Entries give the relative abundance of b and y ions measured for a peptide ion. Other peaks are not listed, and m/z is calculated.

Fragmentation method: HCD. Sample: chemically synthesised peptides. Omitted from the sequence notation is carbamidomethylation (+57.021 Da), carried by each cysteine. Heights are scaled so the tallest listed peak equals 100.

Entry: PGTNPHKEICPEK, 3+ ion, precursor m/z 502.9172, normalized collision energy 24
147.113/25 (y1)
155.081/10 (b2)
366.693/19 (b7++)
370.172/8 (b4)
373.208/11 (y3)
431.214/12 (b8++)
452.234/22 (y7++)
567.772/15 (b10++)
569.290/16 (y9++)
676.835/24 (y11++)
680.819/35 (b12++)
705.346/100 (y12++)
775.365/28 (y6)
903.460/16 (y7)

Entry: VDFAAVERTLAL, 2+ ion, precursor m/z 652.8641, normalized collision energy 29
132.102/27 (y1)
203.139/60 (y2)
215.103/57 (b2)
316.223/2 (y3)
362.171/67 (b3)
401.245/1 (y7++)
417.271/1 (y4)
433.208/25 (b4)
444.732/10 (b8++)
495.256/15 (b9++)
504.245/31 (b5)
545.816/5 (y10++)
551.798/3 (b10++)
573.372/18 (y5)
587.317/2 (b11++)
603.314/5 (b6)
702.414/57 (y6)
732.356/1 (b7)
801.483/71 (y7)
872.520/100 (y8)
943.557/50 (y9)
989.505/18 (b9)
1090.625/22 (y10)
1102.589/28 (b10)
1173.626/11 (b11)
1205.652/13 (y11)

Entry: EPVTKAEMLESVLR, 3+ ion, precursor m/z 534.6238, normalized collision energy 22
175.119/9 (y1)
227.103/4 (b2)
288.203/17 (y2)
302.177/6 (y5++)
358.719/15 (y6++)
387.271/12 (y3)
424.239/4 (y7++)
474.303/75 (y4)
588.326/13 (y10++)
603.346/100 (y5)
638.850/27 (y11++)
688.384/14 (y12++)
716.430/25 (y6)

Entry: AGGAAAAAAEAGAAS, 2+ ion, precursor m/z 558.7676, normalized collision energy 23
106.050/23 (y1)
129.066/4 (b2)
177.087/67 (y2)
186.087/7 (b3)
248.124/4 (y3)
257.124/22 (b4)
305.146/9 (y4)
328.162/38 (b5)
376.183/17 (y5)
399.199/47 (b6)
470.236/56 (b7)
505.225/15 (y6)
541.273/49 (b8)
576.262/36 (y7)
612.310/18 (b9)
647.299/22 (y8)
718.337/12 (y9)
741.353/22 (b10)
789.374/10 (y10)
812.390/16 (b11)
860.411/5 (y11)
869.411/69 (b12)
940.448/100 (b13)
1011.485/10 (b14)

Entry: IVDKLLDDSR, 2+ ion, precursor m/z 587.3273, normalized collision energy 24
175.119/8 (y1)
213.160/23 (b2)
262.151/100 (y2)
328.187/13 (b3)
377.178/33 (y3)
423.738/18 (y7++)
456.282/12 (b4)
481.251/71 (y8++)
492.205/17 (y4)
530.785/33 (y9++)
569.366/28 (b5)
605.289/63 (y5)
682.450/15 (b6)
718.373/62 (y6)
797.477/26 (b7)
846.468/15 (y7)
912.504/54 (b8)
961.495/62 (y8)
1060.563/5 (y9)